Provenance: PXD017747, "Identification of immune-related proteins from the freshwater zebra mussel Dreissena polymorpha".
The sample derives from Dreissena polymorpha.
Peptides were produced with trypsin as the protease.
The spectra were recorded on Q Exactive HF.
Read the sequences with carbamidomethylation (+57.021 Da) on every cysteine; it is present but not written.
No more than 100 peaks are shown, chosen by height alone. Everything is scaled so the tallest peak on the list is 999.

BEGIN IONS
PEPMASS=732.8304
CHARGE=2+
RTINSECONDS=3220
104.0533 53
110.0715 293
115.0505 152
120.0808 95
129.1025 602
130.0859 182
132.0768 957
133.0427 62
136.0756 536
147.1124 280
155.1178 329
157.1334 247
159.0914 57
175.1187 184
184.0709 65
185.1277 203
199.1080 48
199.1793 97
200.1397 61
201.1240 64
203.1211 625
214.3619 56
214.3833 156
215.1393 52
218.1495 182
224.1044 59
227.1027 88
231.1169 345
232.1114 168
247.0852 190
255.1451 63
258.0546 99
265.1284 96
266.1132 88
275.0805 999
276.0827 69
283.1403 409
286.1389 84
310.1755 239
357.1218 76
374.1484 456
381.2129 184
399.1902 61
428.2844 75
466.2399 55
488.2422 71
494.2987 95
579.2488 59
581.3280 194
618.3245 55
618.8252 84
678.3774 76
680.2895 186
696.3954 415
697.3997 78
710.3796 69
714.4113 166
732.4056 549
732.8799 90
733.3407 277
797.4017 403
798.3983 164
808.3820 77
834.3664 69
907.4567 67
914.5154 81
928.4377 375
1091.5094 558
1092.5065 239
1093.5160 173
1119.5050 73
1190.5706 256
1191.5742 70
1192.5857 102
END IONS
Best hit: NCVYMSESLAYK [secure, 99%]
Chemical formula: C63H97N15O21S2 | Calculated monoisotopic mass: 1463.6425 Da | Precursor mass error: +2.6 ppm | Protein: C-type lectin domain-containing protein (DPMN_099187, A0A9D4LDL1) | Observed mass: 1463.646 Da
Peaks accounted for: immonium M 104.05; y1-H2O+ 129.10; y1-NH3+ 130.09; immonium C(cam) 133.04; immonium Y 136.08; y1+ 147.11; internal-LA-CO 157.13; internal-LA 185.13; internal-SL 201.12; a2+ 247.09; b2-NH3+ 258.05; b2+ 275.08; b2+ iso1 276.08; y2+ 310.18; b3-NH3+ 357.12; b3+ 374.15; y3+ 381.21; y4+ 494.30; y5+ 581.33; y7+ 797.40; y7+ iso1 798.40; y8+ 928.44; y9+ 1091.51; y9+ iso1 1092.51; y9+ iso2 1093.52; y10+ 1190.57; y10+ iso1 1191.57; y10+ iso2 1192.59